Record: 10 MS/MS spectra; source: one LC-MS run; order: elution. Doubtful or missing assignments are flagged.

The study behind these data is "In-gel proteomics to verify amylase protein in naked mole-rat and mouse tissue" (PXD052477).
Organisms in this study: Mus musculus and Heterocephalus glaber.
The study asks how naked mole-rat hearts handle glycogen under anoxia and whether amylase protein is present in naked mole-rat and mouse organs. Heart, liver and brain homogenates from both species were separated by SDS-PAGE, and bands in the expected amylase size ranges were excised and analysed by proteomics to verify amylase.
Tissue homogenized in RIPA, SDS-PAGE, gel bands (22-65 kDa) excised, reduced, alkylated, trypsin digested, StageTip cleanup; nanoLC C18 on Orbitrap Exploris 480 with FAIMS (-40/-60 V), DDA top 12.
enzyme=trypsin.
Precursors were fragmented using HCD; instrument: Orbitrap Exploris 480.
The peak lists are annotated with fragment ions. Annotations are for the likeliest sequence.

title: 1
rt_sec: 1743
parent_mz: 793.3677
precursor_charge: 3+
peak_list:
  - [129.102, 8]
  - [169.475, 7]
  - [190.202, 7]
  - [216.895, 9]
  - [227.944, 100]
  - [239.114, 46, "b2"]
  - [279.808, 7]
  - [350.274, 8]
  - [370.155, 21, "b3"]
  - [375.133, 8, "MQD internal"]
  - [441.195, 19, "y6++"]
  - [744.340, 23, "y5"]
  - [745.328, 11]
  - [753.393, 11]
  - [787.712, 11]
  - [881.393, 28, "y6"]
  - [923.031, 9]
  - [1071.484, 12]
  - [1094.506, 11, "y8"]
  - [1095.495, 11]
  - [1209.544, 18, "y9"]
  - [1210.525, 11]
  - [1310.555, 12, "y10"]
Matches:
- THMQDLKDVTN(+0.98)NVHYENYR | 0.60
- THMQDLKDVTNN(+0.98)VHYENYR | 0.20
- THMQ(+0.98)DLKDVTNNVHYENYR | 0.05
- something else | 0.15
Positional isomers that this scan does not fully resolve.

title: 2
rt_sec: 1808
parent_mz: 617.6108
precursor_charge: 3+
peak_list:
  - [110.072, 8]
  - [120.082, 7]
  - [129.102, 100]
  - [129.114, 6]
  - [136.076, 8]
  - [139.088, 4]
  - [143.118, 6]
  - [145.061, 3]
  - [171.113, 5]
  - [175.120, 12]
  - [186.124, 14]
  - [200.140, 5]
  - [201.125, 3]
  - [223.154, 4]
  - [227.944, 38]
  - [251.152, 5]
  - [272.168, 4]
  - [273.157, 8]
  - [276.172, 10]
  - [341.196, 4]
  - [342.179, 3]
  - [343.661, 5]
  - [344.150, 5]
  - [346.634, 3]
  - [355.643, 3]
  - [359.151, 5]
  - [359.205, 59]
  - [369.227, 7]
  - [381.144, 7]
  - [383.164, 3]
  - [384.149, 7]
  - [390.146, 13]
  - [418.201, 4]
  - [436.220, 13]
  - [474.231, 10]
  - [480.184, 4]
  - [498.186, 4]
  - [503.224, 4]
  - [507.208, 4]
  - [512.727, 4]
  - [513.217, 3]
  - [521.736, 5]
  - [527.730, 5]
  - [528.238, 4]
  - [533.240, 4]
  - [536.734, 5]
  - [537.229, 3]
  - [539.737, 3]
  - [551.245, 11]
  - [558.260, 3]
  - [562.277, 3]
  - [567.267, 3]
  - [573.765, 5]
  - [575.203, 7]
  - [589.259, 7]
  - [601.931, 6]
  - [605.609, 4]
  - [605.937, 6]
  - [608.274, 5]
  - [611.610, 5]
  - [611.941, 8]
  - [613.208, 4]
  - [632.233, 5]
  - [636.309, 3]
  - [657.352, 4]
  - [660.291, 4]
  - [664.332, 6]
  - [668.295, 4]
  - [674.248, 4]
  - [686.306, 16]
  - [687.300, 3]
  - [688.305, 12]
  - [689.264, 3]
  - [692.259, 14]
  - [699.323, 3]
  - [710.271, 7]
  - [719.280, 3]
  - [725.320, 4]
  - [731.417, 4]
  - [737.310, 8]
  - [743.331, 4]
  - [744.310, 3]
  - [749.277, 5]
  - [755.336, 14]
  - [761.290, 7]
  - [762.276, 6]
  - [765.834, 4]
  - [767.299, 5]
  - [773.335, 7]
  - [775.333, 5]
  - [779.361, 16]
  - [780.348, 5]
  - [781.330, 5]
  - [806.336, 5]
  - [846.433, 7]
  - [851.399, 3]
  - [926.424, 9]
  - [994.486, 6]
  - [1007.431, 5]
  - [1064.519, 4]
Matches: unknown

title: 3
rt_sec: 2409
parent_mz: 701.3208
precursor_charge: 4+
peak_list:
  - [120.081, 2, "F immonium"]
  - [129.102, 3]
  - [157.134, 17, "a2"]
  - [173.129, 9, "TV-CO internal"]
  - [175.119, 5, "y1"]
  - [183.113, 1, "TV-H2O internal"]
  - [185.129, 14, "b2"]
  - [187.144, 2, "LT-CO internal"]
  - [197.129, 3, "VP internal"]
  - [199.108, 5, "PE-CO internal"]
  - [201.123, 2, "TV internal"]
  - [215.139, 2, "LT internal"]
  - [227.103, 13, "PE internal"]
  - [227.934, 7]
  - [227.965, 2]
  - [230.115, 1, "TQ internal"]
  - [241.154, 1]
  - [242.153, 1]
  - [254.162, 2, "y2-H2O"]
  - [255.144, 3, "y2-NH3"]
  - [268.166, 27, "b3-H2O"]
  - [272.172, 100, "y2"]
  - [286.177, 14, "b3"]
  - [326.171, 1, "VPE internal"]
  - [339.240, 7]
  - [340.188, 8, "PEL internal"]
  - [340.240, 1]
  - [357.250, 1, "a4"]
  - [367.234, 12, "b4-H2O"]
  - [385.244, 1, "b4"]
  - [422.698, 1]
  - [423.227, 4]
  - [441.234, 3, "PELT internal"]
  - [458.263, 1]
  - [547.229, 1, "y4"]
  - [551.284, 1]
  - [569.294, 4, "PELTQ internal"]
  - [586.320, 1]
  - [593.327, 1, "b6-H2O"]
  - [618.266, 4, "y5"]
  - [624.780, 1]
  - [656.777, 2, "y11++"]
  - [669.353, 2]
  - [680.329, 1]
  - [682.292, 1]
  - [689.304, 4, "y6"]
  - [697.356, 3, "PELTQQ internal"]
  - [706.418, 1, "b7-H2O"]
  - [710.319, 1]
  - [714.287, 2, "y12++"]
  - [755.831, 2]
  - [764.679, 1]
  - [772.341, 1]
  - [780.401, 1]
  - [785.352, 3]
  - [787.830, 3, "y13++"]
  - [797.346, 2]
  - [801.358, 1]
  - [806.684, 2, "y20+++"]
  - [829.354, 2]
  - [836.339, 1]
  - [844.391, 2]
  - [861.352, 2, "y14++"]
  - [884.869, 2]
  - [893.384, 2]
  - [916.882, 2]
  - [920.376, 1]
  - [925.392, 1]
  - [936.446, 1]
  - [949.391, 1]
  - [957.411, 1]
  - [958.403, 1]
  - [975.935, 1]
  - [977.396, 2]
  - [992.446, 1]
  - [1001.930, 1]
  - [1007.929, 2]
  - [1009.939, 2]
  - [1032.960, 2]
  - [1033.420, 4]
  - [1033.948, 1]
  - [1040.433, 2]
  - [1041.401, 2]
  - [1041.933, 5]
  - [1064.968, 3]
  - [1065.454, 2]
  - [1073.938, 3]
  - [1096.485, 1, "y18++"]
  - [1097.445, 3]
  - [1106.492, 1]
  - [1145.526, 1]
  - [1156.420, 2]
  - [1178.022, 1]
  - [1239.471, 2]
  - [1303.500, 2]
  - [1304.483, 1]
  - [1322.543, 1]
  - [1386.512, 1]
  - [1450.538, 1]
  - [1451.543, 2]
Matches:
- ALTVPELTQQM(+15.99)FDSKNMM(+31.99)AAC(+57.02)DPR | 0.45
- ALTVPELTQQM(+15.99)FDSKNM(+31.99)MAAC(+57.02)DPR | 0.40
- something else | 0.15
Positional isomers that this scan does not fully resolve.

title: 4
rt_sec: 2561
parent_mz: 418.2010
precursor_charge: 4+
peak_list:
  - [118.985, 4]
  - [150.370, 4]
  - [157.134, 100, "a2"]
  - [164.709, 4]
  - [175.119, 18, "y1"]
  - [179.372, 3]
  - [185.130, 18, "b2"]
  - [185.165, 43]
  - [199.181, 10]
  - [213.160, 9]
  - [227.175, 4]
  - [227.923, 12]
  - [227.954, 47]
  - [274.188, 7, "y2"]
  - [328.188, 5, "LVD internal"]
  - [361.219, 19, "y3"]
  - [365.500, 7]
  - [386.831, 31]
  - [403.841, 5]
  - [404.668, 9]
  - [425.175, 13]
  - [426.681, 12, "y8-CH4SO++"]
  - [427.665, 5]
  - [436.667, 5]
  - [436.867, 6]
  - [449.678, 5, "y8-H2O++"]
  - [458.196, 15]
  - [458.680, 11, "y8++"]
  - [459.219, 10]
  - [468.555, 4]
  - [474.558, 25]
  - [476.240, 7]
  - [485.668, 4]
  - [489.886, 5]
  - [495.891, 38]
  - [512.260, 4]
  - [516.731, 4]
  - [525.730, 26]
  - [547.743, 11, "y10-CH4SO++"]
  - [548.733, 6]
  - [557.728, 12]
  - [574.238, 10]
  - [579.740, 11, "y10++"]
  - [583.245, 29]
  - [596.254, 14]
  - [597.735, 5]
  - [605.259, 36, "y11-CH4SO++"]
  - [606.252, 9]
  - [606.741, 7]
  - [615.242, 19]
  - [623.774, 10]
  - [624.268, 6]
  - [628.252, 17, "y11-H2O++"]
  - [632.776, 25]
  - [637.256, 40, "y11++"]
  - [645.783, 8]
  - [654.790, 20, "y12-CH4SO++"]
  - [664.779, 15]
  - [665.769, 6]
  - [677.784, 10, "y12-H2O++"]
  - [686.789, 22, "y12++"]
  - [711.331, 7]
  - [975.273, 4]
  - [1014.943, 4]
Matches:
- AILVDLEPGTM(+15.99)DSVR and a calcium ion in place of two protons (+37.947 Da), position not fixed by the fragments | 0.80
- AILVDLEP(+15.99)GTMDSVR, carrying a calcium ion in place of two protons (+37.947 Da) at an undetermined site | 0.10
Positional isomers that this scan does not fully resolve.

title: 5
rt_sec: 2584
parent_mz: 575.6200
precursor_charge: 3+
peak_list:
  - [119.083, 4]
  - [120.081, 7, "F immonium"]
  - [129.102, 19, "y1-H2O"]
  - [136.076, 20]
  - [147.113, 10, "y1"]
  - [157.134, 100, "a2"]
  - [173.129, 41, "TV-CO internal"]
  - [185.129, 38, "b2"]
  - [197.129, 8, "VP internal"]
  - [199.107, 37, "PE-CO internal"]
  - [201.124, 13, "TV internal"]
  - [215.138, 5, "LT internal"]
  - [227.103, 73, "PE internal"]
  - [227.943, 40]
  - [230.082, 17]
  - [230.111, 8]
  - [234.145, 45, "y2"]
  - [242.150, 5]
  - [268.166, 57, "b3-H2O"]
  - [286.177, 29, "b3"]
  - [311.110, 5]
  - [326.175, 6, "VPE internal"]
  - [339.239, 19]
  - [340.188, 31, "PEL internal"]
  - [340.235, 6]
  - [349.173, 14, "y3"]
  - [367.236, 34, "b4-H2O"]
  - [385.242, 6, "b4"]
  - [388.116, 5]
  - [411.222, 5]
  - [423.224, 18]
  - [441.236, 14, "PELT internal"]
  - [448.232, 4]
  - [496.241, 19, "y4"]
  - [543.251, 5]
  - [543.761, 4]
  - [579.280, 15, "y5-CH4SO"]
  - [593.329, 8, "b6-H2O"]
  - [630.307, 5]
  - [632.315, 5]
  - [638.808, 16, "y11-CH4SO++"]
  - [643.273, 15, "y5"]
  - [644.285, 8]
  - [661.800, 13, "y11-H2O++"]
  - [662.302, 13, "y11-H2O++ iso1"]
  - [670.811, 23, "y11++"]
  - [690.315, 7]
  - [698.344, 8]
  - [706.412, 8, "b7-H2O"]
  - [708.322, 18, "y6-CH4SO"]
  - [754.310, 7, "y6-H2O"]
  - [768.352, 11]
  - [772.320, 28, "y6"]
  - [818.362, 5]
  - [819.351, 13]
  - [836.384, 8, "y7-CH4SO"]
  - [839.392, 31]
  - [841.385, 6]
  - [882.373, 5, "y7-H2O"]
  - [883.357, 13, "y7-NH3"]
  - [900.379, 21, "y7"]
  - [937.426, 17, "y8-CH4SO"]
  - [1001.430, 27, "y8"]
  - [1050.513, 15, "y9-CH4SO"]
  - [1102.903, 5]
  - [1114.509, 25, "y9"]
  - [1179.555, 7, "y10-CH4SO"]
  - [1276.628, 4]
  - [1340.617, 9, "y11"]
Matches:
- ALTVPELTQQ(+0.98)M(+15.99)FDSK | 0.98
Chemical formula: C75H121N17O27S

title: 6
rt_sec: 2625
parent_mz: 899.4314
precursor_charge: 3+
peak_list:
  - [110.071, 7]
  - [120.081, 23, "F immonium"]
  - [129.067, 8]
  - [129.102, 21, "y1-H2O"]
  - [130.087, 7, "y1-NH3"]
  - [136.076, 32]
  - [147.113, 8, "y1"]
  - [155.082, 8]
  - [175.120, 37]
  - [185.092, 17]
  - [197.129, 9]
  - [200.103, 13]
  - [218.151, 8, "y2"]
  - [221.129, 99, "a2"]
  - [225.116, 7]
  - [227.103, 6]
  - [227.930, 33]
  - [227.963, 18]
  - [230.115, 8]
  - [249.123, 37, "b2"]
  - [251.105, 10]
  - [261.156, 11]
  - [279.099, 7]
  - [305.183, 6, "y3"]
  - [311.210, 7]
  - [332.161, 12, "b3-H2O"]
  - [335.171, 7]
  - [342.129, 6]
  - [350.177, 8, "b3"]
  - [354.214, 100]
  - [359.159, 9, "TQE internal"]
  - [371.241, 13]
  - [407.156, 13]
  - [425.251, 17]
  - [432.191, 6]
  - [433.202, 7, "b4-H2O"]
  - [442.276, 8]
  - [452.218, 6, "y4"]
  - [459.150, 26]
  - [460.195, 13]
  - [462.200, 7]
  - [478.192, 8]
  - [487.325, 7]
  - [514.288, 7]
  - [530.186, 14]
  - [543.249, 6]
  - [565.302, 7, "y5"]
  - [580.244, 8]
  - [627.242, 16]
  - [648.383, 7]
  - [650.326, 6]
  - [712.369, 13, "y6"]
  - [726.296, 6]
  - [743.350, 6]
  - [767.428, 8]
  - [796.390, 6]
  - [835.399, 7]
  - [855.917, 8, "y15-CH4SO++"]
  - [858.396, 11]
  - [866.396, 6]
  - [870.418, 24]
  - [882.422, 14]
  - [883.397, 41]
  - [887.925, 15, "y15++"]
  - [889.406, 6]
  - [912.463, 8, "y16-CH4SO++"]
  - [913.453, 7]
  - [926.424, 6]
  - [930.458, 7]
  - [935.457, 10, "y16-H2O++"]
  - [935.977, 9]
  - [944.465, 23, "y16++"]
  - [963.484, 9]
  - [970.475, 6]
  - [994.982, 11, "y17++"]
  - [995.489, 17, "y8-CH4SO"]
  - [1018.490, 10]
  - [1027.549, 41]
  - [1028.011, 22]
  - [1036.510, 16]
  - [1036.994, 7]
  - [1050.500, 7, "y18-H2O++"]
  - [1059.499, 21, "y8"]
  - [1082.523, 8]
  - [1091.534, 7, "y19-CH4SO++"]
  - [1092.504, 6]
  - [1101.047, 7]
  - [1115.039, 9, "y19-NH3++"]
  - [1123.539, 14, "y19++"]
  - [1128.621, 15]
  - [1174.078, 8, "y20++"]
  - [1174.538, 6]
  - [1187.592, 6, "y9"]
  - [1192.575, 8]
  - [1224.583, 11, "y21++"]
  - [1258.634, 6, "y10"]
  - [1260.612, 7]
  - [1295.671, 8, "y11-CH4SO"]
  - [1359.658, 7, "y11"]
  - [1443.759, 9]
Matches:
- TFTTQETITNAETAKEW(+31.99)FLM(+15.99)SAK | 0.85
- something else | 0.15
Chemical formula: C118H182N28O42S

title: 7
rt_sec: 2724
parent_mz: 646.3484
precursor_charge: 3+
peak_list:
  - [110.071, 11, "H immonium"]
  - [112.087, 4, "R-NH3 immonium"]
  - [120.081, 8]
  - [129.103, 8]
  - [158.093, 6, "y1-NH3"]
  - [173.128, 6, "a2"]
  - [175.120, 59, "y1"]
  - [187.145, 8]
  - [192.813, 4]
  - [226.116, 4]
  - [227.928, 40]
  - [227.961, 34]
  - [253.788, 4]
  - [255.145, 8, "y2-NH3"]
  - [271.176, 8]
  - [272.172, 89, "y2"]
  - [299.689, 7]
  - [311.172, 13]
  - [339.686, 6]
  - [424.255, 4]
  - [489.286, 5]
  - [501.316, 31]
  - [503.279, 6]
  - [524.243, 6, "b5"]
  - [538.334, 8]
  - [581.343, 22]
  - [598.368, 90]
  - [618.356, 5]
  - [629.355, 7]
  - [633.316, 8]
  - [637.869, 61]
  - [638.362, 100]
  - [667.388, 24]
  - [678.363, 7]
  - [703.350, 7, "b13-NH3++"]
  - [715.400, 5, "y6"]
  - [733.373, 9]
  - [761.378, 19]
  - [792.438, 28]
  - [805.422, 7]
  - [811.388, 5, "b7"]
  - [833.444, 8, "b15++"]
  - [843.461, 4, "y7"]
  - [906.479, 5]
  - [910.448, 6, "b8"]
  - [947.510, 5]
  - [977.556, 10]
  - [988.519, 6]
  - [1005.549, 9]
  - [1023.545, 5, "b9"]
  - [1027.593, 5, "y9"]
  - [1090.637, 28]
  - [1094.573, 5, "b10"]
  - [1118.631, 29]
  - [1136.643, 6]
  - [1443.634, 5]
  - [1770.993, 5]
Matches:
- SLHDALC(+71.04)VLAQTVKDPR | 0.60
- something else | 0.40

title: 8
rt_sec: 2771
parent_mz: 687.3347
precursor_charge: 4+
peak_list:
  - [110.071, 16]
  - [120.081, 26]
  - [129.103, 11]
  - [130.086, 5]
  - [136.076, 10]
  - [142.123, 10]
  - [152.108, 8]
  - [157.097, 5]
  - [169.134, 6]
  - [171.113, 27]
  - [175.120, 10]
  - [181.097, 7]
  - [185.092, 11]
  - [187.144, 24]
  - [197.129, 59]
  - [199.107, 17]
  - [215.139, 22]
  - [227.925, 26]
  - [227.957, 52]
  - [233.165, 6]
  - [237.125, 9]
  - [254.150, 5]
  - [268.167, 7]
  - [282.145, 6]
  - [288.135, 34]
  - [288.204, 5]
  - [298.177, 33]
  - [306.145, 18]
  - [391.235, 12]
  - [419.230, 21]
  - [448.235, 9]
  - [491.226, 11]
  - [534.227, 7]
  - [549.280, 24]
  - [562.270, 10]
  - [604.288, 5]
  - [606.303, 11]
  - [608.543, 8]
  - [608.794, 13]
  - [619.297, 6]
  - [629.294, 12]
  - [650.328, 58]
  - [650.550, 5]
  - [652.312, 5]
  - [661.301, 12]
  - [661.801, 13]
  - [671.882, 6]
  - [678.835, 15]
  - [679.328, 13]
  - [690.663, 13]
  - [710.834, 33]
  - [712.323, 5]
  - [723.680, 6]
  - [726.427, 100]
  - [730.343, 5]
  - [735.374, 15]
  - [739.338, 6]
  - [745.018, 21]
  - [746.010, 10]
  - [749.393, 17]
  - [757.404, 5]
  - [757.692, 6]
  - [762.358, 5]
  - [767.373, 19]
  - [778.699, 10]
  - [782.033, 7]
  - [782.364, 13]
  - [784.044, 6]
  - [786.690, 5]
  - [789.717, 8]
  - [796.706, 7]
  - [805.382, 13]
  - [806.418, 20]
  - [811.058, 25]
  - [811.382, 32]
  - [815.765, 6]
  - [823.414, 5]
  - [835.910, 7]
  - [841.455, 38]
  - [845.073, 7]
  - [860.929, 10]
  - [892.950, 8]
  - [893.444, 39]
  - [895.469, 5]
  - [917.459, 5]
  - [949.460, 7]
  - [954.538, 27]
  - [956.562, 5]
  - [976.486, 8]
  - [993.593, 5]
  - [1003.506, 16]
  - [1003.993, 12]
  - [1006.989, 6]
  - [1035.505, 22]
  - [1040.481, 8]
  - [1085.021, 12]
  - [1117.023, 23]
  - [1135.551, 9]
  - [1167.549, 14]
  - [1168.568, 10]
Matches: unassigned

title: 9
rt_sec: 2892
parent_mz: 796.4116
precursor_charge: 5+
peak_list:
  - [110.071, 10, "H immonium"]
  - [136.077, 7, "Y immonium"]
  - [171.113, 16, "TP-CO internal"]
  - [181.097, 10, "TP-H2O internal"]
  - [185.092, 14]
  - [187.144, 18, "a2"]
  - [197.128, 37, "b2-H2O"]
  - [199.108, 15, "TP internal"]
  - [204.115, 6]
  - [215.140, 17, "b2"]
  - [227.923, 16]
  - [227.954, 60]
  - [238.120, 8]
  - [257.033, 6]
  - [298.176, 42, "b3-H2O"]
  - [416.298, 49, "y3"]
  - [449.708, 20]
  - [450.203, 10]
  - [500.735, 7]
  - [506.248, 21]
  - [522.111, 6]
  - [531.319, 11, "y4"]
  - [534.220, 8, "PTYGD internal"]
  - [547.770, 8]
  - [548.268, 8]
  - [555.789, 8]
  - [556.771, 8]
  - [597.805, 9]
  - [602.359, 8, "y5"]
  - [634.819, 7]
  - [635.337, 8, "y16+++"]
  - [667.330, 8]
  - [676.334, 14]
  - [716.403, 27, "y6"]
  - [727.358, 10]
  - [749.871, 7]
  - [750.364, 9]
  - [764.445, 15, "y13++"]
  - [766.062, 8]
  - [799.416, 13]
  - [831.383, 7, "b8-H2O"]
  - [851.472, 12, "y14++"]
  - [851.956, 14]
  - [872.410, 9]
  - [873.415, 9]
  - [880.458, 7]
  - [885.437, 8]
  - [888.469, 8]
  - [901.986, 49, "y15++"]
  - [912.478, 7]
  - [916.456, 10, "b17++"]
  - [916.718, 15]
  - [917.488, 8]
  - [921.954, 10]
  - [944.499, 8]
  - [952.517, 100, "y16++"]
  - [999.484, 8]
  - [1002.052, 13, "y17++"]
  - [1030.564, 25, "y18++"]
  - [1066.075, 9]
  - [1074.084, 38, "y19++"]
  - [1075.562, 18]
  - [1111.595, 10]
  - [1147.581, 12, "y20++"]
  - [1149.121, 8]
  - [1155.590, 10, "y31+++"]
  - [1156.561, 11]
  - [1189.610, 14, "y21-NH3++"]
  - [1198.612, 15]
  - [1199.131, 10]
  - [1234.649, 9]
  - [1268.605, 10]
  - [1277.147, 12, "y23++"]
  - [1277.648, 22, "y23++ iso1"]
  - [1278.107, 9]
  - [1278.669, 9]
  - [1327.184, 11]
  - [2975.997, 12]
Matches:
- LTTPTYGDLNHLVSATM(+15.99)SGVTTC(+71.04)LRFPGQLNADLRK | 0.40
- something else | 0.60

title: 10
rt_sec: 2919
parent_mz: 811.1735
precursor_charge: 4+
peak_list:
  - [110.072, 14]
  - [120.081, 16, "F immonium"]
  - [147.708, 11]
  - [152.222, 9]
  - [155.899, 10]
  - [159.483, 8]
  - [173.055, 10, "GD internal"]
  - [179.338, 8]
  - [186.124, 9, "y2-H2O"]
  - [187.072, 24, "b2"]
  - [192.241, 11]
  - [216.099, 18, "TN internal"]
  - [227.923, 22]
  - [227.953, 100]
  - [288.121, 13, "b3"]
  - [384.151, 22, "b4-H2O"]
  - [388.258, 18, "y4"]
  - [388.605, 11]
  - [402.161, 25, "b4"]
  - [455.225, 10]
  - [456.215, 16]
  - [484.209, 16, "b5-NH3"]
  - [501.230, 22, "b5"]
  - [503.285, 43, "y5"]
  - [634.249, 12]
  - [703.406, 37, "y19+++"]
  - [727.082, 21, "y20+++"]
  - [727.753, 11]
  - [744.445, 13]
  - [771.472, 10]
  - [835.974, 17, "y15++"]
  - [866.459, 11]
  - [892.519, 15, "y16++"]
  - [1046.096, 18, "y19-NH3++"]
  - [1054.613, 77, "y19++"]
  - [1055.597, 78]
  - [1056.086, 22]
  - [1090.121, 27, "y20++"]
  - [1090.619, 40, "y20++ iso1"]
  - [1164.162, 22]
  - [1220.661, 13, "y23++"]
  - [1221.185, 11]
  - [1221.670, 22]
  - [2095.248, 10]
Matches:
- DATNVGDEGGFAPNILENKEALELLKN(+0.98)AIGK | 0.85
- something else | 0.15
Chemical formula: C141H229N37O50